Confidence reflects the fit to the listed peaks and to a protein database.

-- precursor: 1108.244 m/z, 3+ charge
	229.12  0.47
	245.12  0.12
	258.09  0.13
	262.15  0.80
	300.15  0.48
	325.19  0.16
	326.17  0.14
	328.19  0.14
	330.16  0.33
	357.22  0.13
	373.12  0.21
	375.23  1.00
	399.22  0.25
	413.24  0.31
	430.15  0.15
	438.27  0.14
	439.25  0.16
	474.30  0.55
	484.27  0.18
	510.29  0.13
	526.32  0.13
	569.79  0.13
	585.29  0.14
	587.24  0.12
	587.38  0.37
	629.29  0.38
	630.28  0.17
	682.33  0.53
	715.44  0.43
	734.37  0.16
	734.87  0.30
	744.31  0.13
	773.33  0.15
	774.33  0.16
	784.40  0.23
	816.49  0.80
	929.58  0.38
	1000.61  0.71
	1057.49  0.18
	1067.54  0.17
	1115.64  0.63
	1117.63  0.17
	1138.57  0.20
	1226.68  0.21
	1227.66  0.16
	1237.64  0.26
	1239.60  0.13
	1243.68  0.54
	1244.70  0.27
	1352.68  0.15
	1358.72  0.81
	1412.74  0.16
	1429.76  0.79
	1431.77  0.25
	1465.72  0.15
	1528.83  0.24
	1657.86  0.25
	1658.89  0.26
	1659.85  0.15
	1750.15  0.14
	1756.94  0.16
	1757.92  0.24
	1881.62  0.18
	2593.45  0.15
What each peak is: int ID 229.12 | y2-NH3 245.12 | int PC(+57.02) 258.09 | y2 262.15 | int EVA 300.15 | int IDP 326.17 | int VVE 328.19 | b3 330.16 | y3-H2O 357.22 | int DPC(+57.02) 373.12 | y3 375.23 | int AVVE 399.22 | int DIIA 413.24 | int ADQD 430.15 | int PDII 439.25 | y4 474.30 | int PDIIA 510.29 | b5 587.24 | y5 587.38 | int PC(+57.02)WGK 629.29 | y6 715.44 | b13^2+ 734.37 | b6 773.33 | y7 816.49 | y8 929.58 | y9 1000.61 | y10 1115.64 | y11-NH3 1226.68 | y11 1243.68 | y12 1358.72 | y13-NH3 1412.74 | y13 1429.76 | y14 1528.83 | y15 1657.86 | y16 1756.94
Likeliest peptide: TIDPC(+57.02)WGKPDIIAVVEVADQDALTQLVLSR
Certainty: high
Runners-up: none found
Modified residues: carbamidomethylation on C5
Elemental formula: C147H240N38O47S
Calculated mass: 3321.7279 Da
Intensity explained: 69%
Cleavages seen: 19 of 29
Taxon: Nitrospira moscoviensis
Neutral mass: 3321.710 Da

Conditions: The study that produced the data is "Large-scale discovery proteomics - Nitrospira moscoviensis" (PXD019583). Biological source: Nitrospira moscoviensis. Conditions of this sample: run type: fraction series; strain: M-1; genome: NZ_CP011801.1; material: cells; medium: NOB mineral salts medium with nitrite; setting: membrane bioreactor, steady state; extract: soluble protein fraction, high pH reversed-phase fractionated; fraction: high pH fraction 7. The digesting enzyme was trypsin. The experiment used Q Exactive as its mass spectrometer.